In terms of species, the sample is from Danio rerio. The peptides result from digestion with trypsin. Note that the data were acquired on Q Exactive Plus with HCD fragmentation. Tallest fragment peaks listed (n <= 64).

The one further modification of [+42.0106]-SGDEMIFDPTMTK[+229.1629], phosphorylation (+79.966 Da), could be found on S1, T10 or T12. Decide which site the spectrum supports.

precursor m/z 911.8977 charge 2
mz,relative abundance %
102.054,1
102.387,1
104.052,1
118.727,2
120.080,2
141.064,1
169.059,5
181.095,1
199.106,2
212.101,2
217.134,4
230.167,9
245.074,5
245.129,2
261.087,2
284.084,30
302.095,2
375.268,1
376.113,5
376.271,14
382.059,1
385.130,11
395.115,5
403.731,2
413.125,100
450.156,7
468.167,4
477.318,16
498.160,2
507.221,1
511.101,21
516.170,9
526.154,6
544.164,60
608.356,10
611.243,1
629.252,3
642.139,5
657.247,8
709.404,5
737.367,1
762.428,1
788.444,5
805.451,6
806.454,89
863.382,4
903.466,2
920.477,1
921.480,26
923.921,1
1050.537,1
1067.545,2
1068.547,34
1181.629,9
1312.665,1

What is seen for y5 at 806.454, y6 at 921.480 and y7 at 1068.547 fits S1 and does not fit T10. Checked against y5 at 806.454, y6 at 921.480 and y7 at 1068.547: S1 fits, no fit for T12. The position is S1, as in [+42.0106]-S[+79.9663]GDEMIFDPTMTK[+229.1629].

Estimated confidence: 99%
Matched peaks: {"y1": 376.271, "y2": 477.318, "y3": 608.356, "y4": 709.404, "y5": 806.454, "y6": 921.480, "y7": 1068.547, "y8": 1181.629, "y9": 1312.665, "b3": 382.059, "b4": 511.101, "b5": 642.139, "y5-H2O": 788.444, "y6-H2O": 903.466, "y7-H2O": 1050.537, "b2-H3PO4": 169.059, "b3-H3PO4": 284.084, "b4-H3PO4": 413.125, "b5-H3PO4": 544.164, "b6-H3PO4": 657.247, "int PT-H2O": 181.095, "int PT": 199.106, "int MI-CO": 217.134, "int DE": 245.074, "int MI": 245.129, "int EM": 261.087, "int GDE": 302.095, "int DEM": 376.113, "int MIFD": 507.221, "imm. E": 102.054, "imm. M": 104.052, "imm. F": 120.080, "cleaved tag": 230.167}